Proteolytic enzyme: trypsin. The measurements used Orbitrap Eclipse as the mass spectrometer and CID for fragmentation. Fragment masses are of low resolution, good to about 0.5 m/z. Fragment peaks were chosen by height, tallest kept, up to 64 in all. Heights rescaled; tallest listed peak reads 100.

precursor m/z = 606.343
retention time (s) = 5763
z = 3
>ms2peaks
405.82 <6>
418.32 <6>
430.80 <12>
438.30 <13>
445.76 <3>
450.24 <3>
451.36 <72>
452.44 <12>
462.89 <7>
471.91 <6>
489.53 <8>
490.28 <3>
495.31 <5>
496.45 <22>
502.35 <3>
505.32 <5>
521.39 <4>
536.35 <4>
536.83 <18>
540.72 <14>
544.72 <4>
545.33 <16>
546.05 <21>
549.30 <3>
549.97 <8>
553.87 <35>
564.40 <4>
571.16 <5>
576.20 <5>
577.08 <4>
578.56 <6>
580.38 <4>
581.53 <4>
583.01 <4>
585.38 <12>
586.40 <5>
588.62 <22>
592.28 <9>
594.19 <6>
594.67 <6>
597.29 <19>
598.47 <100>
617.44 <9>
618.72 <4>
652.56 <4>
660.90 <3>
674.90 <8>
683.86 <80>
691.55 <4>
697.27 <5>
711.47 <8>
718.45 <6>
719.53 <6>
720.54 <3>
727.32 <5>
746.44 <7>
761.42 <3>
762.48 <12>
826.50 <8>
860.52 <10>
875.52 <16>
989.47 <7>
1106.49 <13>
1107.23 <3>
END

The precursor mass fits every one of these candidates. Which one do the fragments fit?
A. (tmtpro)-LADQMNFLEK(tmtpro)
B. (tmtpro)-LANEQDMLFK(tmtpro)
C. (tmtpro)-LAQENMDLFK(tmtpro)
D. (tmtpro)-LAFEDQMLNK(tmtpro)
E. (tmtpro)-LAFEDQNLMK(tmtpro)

Answer: C ((tmtpro)-LAQENMDLFK(tmtpro)).

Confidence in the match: very high, 99%
Peak identities:
y1 +K(tmtpro): 451.36
y2 +F: 598.47
y3 +L: 711.47
y4 +D: 826.50
y6++ +NM: 536.35
b1 +(tmtpro)-L: 418.32
b3 +AQ: 617.44
b4 +E: 746.44
b5 +N: 860.52
b5++: 430.80
b6++ +M: 496.45
b7 +D: 1106.49
b7++: 553.87
b9++ +LF: 683.86
y2-H2O: 580.38
y1 M+1: 452.44